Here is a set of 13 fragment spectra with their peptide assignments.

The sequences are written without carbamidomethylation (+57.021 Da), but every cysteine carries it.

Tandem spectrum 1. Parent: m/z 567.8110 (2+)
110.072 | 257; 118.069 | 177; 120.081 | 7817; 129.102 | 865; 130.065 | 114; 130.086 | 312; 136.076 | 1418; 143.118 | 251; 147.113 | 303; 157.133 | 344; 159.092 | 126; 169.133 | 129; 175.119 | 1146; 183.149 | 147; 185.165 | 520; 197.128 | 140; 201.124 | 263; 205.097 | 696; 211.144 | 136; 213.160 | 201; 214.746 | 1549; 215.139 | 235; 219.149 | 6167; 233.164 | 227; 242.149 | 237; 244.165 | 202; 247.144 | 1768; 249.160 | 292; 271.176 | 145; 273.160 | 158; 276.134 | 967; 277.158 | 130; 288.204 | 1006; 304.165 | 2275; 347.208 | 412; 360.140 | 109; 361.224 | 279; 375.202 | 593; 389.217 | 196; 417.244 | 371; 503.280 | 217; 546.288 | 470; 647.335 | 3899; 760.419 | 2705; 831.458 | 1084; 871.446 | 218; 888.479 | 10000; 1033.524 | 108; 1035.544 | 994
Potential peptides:
* VFGAITEELR - 99%
Theoretical neutral mass: 1133.6081 Da
Matched intensity: 83%
Source protein: Large ribosomal subunit protein uL14c (rpl14, B3TN86)
Species: Brachypodium distachyon
Measured neutral mass: 1133.607 Da
What each peak is: {"120.081": "immonium F", "175.119": "y1+", "197.128": "internal IT-H2O", "205.097": "internal FG", "215.139": "internal IT", "219.149": "a2+", "242.149": "internal GAI", "247.144": "b2+", "271.176": "y2-NH3+", "276.134": "internal FGA", "288.204": "y2+", "304.165": "b3+", "347.208": "a4+", "360.140": "internal TEE", "375.202": "b4+", "389.217": "internal FGAI", "417.244": "y3+", "546.288": "y4+", "647.335": "y5+", "760.419": "y6+", "831.458": "y7+", "871.446": "y8-NH3+", "888.479": "y8+", "1035.544": "y9+"}

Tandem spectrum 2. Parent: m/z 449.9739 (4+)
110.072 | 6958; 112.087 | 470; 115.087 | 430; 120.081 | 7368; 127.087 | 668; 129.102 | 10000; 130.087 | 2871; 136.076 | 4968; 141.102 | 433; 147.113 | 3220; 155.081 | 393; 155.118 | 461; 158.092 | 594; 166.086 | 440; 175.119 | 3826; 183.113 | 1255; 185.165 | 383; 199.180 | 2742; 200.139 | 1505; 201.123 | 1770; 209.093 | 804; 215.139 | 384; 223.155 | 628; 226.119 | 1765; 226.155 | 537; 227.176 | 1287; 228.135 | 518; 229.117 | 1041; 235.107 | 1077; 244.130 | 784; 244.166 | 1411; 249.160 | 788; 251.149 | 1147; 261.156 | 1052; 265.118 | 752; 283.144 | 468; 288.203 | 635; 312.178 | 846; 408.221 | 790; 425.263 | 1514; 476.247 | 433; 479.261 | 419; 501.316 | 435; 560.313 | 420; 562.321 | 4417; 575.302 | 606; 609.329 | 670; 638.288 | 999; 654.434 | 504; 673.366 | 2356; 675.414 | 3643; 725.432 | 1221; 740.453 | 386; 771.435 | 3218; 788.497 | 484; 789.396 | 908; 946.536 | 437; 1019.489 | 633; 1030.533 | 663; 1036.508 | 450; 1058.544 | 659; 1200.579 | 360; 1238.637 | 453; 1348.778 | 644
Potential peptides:
* DKDLAHIGAHMEAFNK - 90%
Theoretical neutral mass: 1795.8676 Da
Matched intensity: 38%
Source protein: Aminomethyltransferase (LOC100824957, I1J202)
Species: Brachypodium distachyon
Measured neutral mass: 1795.866 Da
What each peak is: {"110.072": "immonium H", "120.081": "immonium F", "129.102": "y1-H2O+", "130.087": "y1-NH3+", "147.113": "y1+", "226.119": "b2-H2O+", "244.130": "b2+", "261.156": "y2+", "408.221": "y3+", "479.261": "y4+", "1058.544": "b10+"}

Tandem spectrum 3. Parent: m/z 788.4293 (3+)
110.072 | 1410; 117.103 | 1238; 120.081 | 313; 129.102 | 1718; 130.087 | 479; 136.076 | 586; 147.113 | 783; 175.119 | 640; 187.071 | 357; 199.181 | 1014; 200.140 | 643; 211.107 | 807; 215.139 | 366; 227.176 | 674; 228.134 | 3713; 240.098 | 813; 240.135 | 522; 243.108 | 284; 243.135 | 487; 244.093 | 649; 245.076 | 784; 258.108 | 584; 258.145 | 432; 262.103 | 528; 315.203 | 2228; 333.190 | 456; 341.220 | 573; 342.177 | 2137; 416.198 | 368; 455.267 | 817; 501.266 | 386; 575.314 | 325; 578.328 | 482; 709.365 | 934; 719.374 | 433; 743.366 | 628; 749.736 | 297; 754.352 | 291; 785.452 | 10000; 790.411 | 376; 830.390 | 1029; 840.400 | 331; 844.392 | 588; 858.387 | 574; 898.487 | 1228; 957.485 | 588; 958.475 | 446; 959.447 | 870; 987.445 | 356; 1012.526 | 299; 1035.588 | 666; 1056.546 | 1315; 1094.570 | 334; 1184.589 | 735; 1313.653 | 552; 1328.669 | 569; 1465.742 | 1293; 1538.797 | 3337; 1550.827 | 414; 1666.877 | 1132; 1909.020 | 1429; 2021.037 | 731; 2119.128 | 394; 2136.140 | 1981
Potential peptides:
* VQNLIEKPQYDHLPLIEASR - 99%
Theoretical neutral mass: 2362.2645 Da
Matched intensity: 60%
Source protein: Uncharacterized protein (LOC100841407, I1GX33)
Species: Brachypodium distachyon
Measured neutral mass: 2362.266 Da
What each peak is: {"110.072": "immonium H", "136.076": "immonium Y", "175.119": "y1+", "199.181": "internal LI-CO", "200.140": "a2+", "211.107": "b2-NH3+", "215.139": "internal IE-CO", "227.176": "internal LI", "228.134": "b2+", "240.135": "internal EK-H2O", "243.108": "internal QN", "243.135": "internal IE", "258.145": "internal EK", "333.190": "y3+", "341.220": "internal NLI", "342.177": "b3+", "455.267": "b4+", "575.314": "y5+", "754.352": "internal PQYDHL", "785.452": "y7+", "1035.588": "y9+", "1328.669": "b11+", "1465.742": "b12+", "1538.797": "y13+", "1666.877": "y14+", "1909.020": "y16+", "2119.128": "y18-NH3+", "2136.140": "y18+"}

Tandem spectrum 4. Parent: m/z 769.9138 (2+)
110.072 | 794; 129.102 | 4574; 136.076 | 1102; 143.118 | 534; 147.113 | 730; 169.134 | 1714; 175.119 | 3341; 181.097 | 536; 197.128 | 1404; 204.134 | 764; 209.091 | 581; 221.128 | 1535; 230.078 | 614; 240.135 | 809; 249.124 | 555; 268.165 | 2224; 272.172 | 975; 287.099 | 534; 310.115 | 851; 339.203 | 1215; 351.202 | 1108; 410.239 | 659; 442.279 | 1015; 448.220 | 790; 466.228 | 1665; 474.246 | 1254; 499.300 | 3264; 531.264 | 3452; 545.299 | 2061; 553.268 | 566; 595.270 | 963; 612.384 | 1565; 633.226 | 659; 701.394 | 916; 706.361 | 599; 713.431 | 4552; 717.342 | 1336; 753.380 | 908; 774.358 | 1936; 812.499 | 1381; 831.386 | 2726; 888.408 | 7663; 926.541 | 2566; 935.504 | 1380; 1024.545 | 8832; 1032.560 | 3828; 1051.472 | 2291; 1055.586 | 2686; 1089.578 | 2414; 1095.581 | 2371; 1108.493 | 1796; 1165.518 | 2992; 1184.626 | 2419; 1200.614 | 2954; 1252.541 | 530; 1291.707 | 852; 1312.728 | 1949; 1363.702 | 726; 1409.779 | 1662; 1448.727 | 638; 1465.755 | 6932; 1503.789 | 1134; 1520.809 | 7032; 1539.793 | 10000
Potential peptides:
* EPKEENVTLGPAVR - 99%
Theoretical neutral mass: 1537.8100 Da
Matched intensity: 25%
Measured neutral mass: 1537.813 Da
What each peak is: {"175.119": "y1+", "209.091": "b2-H2O+", "268.165": "internal LGP", "339.203": "internal LGPA", "442.279": "y4+", "466.228": "b4-H2O+", "499.300": "y5+", "595.270": "b5-H2O+", "612.384": "y6+", "713.431": "y7+", "812.499": "y8+", "926.541": "y9+", "1055.586": "y10+", "1184.626": "y11+", "1312.728": "y12+", "1409.779": "y13+"}

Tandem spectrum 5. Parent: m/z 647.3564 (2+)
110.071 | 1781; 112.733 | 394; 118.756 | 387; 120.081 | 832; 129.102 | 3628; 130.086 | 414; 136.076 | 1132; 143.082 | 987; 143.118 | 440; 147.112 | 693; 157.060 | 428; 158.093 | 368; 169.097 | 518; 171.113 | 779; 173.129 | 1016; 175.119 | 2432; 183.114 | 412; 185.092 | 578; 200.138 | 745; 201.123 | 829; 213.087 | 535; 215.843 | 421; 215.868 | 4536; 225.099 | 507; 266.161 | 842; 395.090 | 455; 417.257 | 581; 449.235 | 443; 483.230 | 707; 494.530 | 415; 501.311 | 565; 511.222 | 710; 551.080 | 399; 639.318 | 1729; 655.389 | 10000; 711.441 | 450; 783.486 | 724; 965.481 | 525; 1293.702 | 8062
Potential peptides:
* AAGSSHKPGGAVVR - 90%
Theoretical neutral mass: 1292.6949 Da
Matched intensity: 55%
Source protein: Uncharacterized protein (LOC100827723, I1IQE0)
Species: Brachypodium distachyon
Measured neutral mass: 1292.698 Da
What each peak is: {"110.071": "immonium H", "143.082": "b2+", "158.093": "y1-NH3+", "175.119": "y1+", "483.230": "a6+", "501.311": "y5+", "511.222": "b6+", "639.318": "b7+", "655.389": "y7+", "783.486": "y8+", "1293.702": "prec+"}

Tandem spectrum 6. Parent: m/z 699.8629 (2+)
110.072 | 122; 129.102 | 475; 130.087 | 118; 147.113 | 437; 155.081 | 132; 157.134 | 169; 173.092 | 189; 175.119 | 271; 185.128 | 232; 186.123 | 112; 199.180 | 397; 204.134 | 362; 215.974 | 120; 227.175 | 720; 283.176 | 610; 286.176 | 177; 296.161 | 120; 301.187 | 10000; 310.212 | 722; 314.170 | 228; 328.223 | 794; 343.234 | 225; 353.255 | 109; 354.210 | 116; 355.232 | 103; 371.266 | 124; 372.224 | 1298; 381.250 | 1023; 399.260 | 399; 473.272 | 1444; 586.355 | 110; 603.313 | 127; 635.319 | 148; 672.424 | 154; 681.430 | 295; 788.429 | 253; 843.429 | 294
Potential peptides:
* ALEIEPDNRDVK - 90%
Theoretical neutral mass: 1397.7151 Da
Matched intensity: 10%
Source protein: peptidylprolyl isomerase (LOC100836575, I1I8T2)
Species: Brachypodium distachyon
Measured neutral mass: 1397.711 Da
What each peak is: {"129.102": "y1-H2O+", "130.087": "y1-NH3+", "147.113": "y1+", "157.134": "a2+", "185.128": "b2+", "286.176": "a3+", "296.161": "b3-H2O+", "314.170": "b3+", "843.429": "y7+"}

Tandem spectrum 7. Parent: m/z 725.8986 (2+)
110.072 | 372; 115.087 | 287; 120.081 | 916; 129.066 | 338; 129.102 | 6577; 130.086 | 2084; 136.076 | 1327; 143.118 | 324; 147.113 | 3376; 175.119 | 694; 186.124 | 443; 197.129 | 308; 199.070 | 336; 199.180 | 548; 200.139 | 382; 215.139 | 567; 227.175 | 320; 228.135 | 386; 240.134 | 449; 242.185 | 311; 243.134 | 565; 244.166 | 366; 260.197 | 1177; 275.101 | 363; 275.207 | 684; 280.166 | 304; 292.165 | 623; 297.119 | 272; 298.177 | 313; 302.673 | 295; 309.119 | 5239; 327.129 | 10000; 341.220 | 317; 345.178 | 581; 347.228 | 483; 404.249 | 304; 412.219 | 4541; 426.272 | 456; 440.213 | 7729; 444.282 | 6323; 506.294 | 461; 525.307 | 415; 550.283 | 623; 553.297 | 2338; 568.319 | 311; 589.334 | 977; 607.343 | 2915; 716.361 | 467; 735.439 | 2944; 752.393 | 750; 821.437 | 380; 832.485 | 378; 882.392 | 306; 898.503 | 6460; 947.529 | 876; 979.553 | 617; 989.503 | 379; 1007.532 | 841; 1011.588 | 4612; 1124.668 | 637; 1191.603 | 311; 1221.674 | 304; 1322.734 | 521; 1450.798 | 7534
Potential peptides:
* [Gln->pyro-Glu]-QSQILYKYPSLK - 99%
Theoretical neutral mass: 1449.7868 Da
Matched intensity: 85%
Source protein: Porphobilinogen deaminase, chloroplastic (LOC100836032, I1HXN5)
Species: Brachypodium distachyon
Measured neutral mass: 1449.783 Da
What each peak is: {"129.102": "y1-H2O+", "130.086": "y1-NH3+", "136.076": "immonium Y", "147.113": "y1+", "199.070": "b2+", "199.180": "internal IL-CO", "227.175": "internal IL", "242.185": "y2-H2O+", "260.197": "y2+", "280.166": "internal PSL-H2O", "292.165": "internal YK", "298.177": "internal PSL", "309.119": "b3-H2O+", "327.129": "b3+", "347.228": "y3+", "412.219": "a4+", "426.272": "y4-H2O+", "440.213": "b4+", "444.282": "y4+", "506.294": "y8++", "553.297": "b5+", "589.334": "y5-H2O+", "607.343": "y5+", "716.361": "b6+", "735.439": "y6+", "898.503": "y7+", "989.503": "b8-H2O+", "1011.588": "y8+", "1124.668": "y9+", "1191.603": "b10+", "1322.734": "y11-NH3+", "1450.798": "prec+"}

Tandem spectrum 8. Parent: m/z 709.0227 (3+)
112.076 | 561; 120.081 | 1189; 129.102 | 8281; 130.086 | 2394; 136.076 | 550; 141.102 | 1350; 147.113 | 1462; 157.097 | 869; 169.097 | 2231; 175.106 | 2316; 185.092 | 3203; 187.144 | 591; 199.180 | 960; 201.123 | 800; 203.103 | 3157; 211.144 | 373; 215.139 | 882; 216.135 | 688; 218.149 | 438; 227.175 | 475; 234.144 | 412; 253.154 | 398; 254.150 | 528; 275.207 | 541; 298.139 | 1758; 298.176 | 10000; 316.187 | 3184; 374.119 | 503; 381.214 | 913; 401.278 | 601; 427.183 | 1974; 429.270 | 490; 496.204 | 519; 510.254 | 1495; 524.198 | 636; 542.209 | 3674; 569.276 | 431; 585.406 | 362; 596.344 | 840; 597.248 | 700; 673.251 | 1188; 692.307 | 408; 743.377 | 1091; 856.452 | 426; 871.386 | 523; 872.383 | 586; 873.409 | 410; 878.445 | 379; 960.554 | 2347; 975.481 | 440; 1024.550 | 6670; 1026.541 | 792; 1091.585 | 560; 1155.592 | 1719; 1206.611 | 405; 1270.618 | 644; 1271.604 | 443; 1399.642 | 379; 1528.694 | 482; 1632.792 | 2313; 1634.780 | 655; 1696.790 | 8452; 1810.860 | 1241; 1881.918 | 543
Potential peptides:
* TTILPAEEDMPAIM[Oxidation]SSFKK - 99%
Theoretical neutral mass: 2124.0483 Da
Matched intensity: 82%
Source protein: Alanine aminotransferase 2 (BRADI_1g59220v3, A0A2K2DSF5)
Species: Brachypodium distachyon
Measured neutral mass: 2124.046 Da
What each peak is: {"120.081": "immonium F", "129.102": "y1-H2O+", "130.086": "y1-NH3+", "141.102": "internal PA-CO", "147.113": "y1+", "169.097": "internal PA", "175.106": "a2+", "185.092": "b2-H2O+", "187.144": "internal TI-CO", "199.180": "internal IL-CO", "203.103": "b2+", "211.144": "internal LP", "215.139": "internal TI", "227.175": "internal IL", "275.207": "y2+", "298.139": "internal PAE", "298.176": "b3-H2O+", "316.187": "b3+", "374.119": "internal EED", "401.278": "a4+", "427.183": "internal PAEE", "429.270": "b4+", "542.209": "internal PAEED", "596.344": "y5+", "673.251": "internal PAEEDM", "743.377": "y6+", "856.452": "y7+", "960.554": "y9-CH4SO+", "1024.550": "y9+", "1091.585": "y10-CH4SO+", "1155.592": "y10+", "1206.611": "y11-CH4SO+", "1270.618": "y11+", "1528.694": "y13+", "1632.792": "y15-CH4SO+", "1696.790": "y15+"}

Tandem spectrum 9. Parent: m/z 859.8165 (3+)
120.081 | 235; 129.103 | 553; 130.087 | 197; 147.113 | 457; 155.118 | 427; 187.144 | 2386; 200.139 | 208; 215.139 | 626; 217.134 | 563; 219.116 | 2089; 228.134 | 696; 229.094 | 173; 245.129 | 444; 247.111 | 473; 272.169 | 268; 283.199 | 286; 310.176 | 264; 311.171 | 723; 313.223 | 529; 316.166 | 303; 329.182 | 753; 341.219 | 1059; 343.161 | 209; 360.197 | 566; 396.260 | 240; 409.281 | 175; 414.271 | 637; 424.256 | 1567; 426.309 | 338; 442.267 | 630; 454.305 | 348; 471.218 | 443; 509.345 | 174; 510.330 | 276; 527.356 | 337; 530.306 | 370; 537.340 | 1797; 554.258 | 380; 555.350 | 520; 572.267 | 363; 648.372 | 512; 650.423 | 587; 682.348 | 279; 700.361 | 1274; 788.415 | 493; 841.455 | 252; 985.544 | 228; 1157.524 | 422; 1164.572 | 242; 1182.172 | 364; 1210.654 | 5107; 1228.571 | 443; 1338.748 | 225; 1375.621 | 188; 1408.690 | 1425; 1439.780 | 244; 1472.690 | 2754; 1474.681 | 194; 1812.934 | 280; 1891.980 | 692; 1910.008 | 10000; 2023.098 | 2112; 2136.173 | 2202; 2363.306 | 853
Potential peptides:
* TIGGILLPSSAQTKPQGGEIVAVGAGR - 90%
Theoretical neutral mass: 2576.4286 Da
Matched intensity: 66%
Source protein: 20 kDa chaperonin, chloroplastic (LOC100837856, I1H026)
Species: Brachypodium distachyon
Measured neutral mass: 2576.428 Da
What each peak is: {"187.144": "a2+", "215.139": "b2+", "228.134": "internal IGG", "311.171": "b4-H2O+", "329.182": "b4+", "341.219": "internal IGGI", "343.161": "internal PSSA", "360.197": "y4+", "414.271": "a5+", "424.256": "b5-H2O+", "442.267": "b5+", "471.218": "internal PSSAQ", "527.356": "a6+", "530.306": "y6+", "537.340": "b6-H2O+", "555.350": "b6+", "572.267": "internal PSSAQT", "650.423": "b7-H2O+", "985.544": "y11+", "1210.654": "y13+", "1338.748": "y14+", "1891.980": "y20-H2O+", "1910.008": "y20+", "2023.098": "y21+", "2136.173": "y22+", "2363.306": "y25+"}

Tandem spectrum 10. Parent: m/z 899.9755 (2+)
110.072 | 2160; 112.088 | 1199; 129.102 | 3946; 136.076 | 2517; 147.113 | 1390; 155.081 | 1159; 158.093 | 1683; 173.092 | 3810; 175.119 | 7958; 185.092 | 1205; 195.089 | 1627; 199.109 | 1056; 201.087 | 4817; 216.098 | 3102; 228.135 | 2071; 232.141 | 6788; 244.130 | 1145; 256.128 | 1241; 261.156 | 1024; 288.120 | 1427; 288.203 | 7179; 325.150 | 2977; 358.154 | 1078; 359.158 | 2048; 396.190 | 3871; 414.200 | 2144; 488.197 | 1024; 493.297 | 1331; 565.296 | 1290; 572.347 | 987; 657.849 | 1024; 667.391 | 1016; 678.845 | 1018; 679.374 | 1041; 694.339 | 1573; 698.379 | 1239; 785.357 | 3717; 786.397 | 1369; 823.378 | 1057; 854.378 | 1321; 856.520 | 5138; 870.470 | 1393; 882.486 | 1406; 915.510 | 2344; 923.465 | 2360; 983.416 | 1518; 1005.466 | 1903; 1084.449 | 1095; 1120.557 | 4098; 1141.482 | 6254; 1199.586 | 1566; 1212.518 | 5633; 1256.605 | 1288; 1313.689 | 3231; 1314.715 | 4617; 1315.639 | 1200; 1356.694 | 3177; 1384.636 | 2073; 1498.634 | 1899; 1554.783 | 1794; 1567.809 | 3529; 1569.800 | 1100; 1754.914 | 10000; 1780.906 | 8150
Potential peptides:
* LNPTPRPTTSPYLEGR - 90%
Theoretical neutral mass: 1797.9373 Da
Matched intensity: 22%
Source protein: Plastid lipid-associated protein/fibrillin conserved domain-containing protein (LOC100832297, I1J335)
Species: Brachypodium distachyon
Measured neutral mass: 1797.936 Da
What each peak is: {"112.088": "immonium R-NH3", "136.076": "immonium Y", "158.093": "y1-NH3+", "175.119": "y1+", "228.135": "b2+", "232.141": "y2+", "678.845": "y12-NH3++", "1120.557": "y10+", "1356.694": "y12-NH3+", "1554.783": "y14-NH3+", "1567.809": "b14+"}

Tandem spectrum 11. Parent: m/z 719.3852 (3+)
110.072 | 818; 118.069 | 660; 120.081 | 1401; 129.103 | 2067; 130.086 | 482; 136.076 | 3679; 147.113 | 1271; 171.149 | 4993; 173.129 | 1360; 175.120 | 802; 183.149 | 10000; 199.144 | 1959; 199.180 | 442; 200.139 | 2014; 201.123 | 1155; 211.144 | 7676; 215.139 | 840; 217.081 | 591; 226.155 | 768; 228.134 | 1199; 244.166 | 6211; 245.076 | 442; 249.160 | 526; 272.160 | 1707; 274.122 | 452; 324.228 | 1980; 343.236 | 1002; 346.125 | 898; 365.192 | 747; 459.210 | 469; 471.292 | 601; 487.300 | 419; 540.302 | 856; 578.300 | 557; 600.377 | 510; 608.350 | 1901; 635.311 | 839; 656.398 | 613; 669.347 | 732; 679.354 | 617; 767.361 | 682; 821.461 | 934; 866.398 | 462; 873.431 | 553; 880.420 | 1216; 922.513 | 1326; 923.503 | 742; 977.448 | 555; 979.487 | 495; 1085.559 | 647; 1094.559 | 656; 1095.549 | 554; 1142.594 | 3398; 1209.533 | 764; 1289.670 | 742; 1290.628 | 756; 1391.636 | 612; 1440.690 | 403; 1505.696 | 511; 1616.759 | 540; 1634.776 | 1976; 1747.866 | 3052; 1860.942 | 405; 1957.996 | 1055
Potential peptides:
* VVPIITDEFGYTNVHQVPK - 99%
Theoretical neutral mass: 2155.1314 Da
Matched intensity: 79%
Source protein: Large ribosomal subunit protein uL5c (LOC100837519, I1HAB3)
Species: Brachypodium distachyon
Measured neutral mass: 2155.134 Da
What each peak is: {"110.072": "immonium H", "120.081": "immonium F", "129.103": "y1-H2O+", "130.086": "y1-NH3+", "136.076": "immonium Y", "147.113": "y1+", "171.149": "a2+", "183.149": "internal PI-CO", "199.144": "b2+", "200.139": "internal QV-CO", "211.144": "internal PI", "215.139": "internal IT", "217.081": "internal TD", "226.155": "y2-H2O+", "228.134": "internal QV", "244.166": "y2+", "245.076": "internal DE", "324.228": "internal PII", "343.236": "y3+", "346.125": "internal TDE", "365.192": "internal VHQ", "459.210": "internal ITDE", "471.292": "y4+", "540.302": "internal PIITD", "608.350": "y5+", "669.347": "internal PIITDE", "767.361": "y13++", "821.461": "y7+", "922.513": "y8+", "1085.559": "y9+", "1142.594": "y10+", "1289.670": "y11+", "1616.759": "y14-H2O+", "1634.776": "y14+", "1747.866": "y15+", "1860.942": "y16+", "1957.996": "y17+"}

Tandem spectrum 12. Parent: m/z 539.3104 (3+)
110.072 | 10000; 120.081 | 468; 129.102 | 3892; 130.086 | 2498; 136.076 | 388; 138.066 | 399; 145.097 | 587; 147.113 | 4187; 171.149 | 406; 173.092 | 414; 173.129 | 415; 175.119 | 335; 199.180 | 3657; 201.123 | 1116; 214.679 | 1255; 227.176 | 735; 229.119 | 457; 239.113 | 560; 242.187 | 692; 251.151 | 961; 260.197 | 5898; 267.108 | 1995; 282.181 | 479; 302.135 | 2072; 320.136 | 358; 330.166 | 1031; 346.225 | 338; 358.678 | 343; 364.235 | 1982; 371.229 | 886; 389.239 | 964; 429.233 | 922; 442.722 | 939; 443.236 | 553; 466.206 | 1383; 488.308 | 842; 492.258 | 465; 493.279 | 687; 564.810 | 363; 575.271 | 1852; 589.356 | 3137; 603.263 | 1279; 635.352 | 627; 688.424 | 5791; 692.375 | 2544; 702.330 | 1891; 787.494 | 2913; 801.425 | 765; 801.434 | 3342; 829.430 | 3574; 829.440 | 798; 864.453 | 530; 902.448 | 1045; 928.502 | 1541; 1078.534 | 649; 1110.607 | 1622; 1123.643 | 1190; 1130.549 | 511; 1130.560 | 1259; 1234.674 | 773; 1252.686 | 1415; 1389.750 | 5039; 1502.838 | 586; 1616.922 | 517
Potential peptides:
* LLHEAAGHVVTVELK - 99%
Theoretical neutral mass: 1614.9093 Da
Matched intensity: 78%
Source protein: Small nuclear ribonucleoprotein Sm D3 (LOC100821324, I1HW00)
Species: Brachypodium distachyon
Measured neutral mass: 1614.909 Da
What each peak is: {"110.072": "immonium H", "129.102": "y1-H2O+", "130.086": "y1-NH3+", "147.113": "y1+", "173.129": "internal VT-CO", "199.180": "a2+", "201.123": "internal VT", "227.176": "b2+", "229.119": "internal VE", "239.113": "internal HE-CO", "242.187": "y2-H2O+", "251.151": "internal LH", "260.197": "y2+", "267.108": "internal HE", "330.166": "internal TVE", "346.225": "b3-H2O+", "364.235": "b3+", "371.229": "y3-H2O+", "389.239": "y3+", "429.233": "internal VTVE", "488.308": "y4+", "493.279": "b4+", "564.810": "b11++", "589.356": "y5+", "635.352": "b6+", "688.424": "y6+", "692.375": "b7+", "787.494": "y7+", "801.434": "a8+", "829.430": "b8+", "928.502": "b9+", "1110.607": "b11-H2O+", "1123.643": "y11+", "1234.674": "y12-H2O+", "1252.686": "y12+", "1389.750": "y13+", "1502.838": "y14+"}

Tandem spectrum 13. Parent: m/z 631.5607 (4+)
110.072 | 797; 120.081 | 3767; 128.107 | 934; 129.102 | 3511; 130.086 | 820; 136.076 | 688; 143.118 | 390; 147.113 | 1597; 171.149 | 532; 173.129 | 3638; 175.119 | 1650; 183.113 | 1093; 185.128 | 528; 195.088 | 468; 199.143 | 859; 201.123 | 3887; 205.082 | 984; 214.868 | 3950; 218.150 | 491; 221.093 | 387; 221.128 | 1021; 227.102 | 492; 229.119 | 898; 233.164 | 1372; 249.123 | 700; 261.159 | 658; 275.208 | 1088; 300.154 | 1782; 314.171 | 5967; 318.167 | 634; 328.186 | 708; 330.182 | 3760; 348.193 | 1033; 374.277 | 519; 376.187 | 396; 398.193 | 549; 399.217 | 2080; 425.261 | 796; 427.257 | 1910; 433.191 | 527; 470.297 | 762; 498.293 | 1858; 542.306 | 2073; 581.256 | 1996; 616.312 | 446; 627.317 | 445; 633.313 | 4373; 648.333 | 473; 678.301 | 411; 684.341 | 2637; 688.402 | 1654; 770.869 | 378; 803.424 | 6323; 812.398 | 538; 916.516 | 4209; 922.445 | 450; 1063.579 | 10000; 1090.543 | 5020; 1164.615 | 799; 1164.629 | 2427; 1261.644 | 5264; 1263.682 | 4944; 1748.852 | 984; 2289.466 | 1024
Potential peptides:
* [Gln->pyro-Glu]-QDKPEPPPEGRLPDATQGSDHLR - 90%
Theoretical neutral mass: 2522.2150 Da
Matched intensity: 10%
Source protein: L-ascorbate peroxidase (LOC100838967, I1GQU0)
Species: Brachypodium distachyon
Measured neutral mass: 2522.214 Da
What each peak is: {"110.072": "immonium H", "175.119": "y1+", "398.193": "y7-NH3++", "425.261": "y3+", "581.256": "b5+", "627.317": "y5+", "648.333": "y18+++", "678.301": "b6+", "684.341": "y6+", "812.398": "y7+", "1748.852": "y16+"}

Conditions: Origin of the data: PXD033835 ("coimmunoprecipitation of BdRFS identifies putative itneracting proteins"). The material is from Brachypodium distachyon. The peptides come from proteins digested with trypsin. Spectrometer: Q Exactive HF. Where isotope peaks gave a fragment's charge, it was converted to its singly charged m/z.